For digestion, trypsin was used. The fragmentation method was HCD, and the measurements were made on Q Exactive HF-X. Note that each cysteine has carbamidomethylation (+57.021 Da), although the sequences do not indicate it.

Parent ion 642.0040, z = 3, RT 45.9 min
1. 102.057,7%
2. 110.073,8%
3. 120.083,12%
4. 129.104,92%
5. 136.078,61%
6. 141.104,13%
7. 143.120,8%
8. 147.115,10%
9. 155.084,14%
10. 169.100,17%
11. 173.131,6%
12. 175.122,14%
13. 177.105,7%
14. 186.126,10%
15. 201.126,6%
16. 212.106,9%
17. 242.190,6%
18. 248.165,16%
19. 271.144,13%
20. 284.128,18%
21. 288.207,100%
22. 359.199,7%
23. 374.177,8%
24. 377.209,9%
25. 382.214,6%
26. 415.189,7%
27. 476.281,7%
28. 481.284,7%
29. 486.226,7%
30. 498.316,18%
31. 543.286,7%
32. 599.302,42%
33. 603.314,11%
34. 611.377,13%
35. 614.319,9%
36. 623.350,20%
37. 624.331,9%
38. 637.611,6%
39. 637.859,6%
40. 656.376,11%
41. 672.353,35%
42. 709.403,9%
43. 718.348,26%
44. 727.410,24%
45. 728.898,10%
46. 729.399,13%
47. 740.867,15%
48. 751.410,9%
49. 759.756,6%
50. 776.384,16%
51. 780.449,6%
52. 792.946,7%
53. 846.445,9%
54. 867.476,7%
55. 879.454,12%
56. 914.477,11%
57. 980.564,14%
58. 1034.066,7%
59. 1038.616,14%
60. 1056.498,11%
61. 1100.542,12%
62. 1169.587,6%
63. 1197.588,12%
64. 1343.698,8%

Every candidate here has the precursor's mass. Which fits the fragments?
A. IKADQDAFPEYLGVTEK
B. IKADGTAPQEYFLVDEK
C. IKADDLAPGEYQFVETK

Answer: C

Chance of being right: 0.99
Identified fragments: y1-H2O at 129.104 | immonium Y at 136.078 | y10 2+ at 599.302 | b7 at 727.410 | y5 at 623.350 | internal-PGE at 284.128 | y2 at 248.165 | y9 at 1100.542 | immonium F at 120.083 | y10 at 1197.588 | y7 at 914.477 | b6 at 656.376 | y1 at 147.115 | y3 at 377.209 | b7-H2O at 709.403 | y6 at 751.410 | y3-H2O at 359.199 | y4 at 476.281 | immonium E at 102.057 | b5 at 543.286 | internal-ADDL at 415.189 | b2 at 242.190